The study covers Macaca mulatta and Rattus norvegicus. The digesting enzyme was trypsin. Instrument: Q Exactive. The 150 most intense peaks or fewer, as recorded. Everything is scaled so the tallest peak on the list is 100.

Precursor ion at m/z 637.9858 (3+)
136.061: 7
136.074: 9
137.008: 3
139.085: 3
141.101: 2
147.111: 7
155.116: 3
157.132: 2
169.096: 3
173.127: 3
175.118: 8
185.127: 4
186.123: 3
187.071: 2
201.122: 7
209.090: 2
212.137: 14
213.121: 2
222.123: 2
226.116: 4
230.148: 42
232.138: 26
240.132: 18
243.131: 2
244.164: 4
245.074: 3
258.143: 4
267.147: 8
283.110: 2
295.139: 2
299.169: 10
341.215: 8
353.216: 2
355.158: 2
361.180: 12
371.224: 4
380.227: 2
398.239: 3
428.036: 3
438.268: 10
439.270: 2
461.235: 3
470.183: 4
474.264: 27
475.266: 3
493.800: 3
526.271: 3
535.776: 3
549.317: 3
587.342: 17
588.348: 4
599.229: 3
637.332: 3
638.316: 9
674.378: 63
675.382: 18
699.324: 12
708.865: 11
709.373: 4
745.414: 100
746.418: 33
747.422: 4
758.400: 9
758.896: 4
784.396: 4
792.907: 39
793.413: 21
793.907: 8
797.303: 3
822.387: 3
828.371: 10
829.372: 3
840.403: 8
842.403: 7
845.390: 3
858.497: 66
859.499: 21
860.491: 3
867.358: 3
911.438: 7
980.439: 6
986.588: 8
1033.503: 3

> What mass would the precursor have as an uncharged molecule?
1910.936 Da. Working: subtract the proton mass 1.00728 from the m/z, then multiply by 3.

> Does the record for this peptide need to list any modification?
Modified: yes (phosphorylation on S3).

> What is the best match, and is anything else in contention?
TKS[Phospho]VGEDEKLASLLEGR 0.98

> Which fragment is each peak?
157.132 int. LA-CO
173.127 int. SL-CO
175.118 y1
185.127 int. LA
187.071 int. GE
201.122 int. SL
212.137 b2-H2O
213.121 b2-NH3
230.148 b2
232.138 y2
240.132 int. EK-H2O
243.131 int. LE
245.074 int. ED
258.143 int. EK
299.169 b3-H3PO4
353.216 int. EKL-H2O
361.180 y3
371.224 int. EKL
398.239 b4-H3PO4
474.264 y4
475.266 y4 isotope
493.800 y9++
549.317 y10-H2O++
587.342 y5
588.348 y5 isotope
674.378 y6
675.382 y6 isotope
699.324 b7-H3PO4
708.865 y13++
709.373 y13++ isotope
745.414 y7
746.418 y7 isotope
747.422 y7 2nd isotope
758.400 y14++
758.896 y14++ isotope
792.907 y15-H3PO4++
793.413 y15-H3PO4++ isotope
793.907 y15-H3PO4++ 2nd isotope
797.303 b7
828.371 b8-H3PO4
829.372 b8-H3PO4 isotope
858.497 y8
859.499 y8 isotope
986.588 y9

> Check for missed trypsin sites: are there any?
2 altogether: after K2 and K9.

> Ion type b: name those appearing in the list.
b2 and b7.